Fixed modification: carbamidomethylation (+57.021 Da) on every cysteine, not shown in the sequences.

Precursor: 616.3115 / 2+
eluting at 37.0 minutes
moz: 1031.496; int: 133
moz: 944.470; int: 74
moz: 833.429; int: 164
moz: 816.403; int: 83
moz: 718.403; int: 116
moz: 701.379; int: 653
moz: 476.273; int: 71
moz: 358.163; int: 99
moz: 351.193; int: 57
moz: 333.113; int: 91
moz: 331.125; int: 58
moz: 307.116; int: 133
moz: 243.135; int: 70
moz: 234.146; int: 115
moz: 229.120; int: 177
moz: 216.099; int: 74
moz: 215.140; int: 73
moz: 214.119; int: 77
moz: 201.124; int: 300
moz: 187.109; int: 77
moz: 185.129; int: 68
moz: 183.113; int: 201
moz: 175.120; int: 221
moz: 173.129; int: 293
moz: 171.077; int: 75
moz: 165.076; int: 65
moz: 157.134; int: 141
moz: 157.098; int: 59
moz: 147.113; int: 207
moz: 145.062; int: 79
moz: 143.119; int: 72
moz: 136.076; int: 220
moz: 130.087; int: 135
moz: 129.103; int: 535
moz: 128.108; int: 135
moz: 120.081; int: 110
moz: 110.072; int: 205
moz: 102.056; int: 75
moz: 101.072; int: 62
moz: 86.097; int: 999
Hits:
#1 VTSGADPMALNR, probability 0.85
#2 something unlisted, probability 0.15
Mods: none
Chemical formula: C50H86N16O18S
Bond coverage: 5 of 11
Measured neutral mass: 1230.608 Da
Peptide ends: one end was not made by the enzyme
Stretches of unproven order: V1-T2, G4-A5, P7-N11
Identified fragments: 86.097: imm(L/I), 701.379: y6, 201.124: b2, 173.129: a2, 175.120: y1, 183.113: b2-H2O, 157.134: AL-CO internal, 1031.496: y10, 816.403: y7, 145.062: SG internal, 216.099: SGA internal, 944.470: y9, 185.129: AL internal, 331.125: SGAD internal, 351.193: y6++

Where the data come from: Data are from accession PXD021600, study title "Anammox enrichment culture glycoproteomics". The study's record names Candidatus Kuenenia stuttgartensis and Candidatus Brocadia sapporoensis. The sample: material: enrichment culture biomass. Enzymatic digestion was performed using trypsin. The instrument in this experiment was Q Exactive; ions were fragmented by HCD.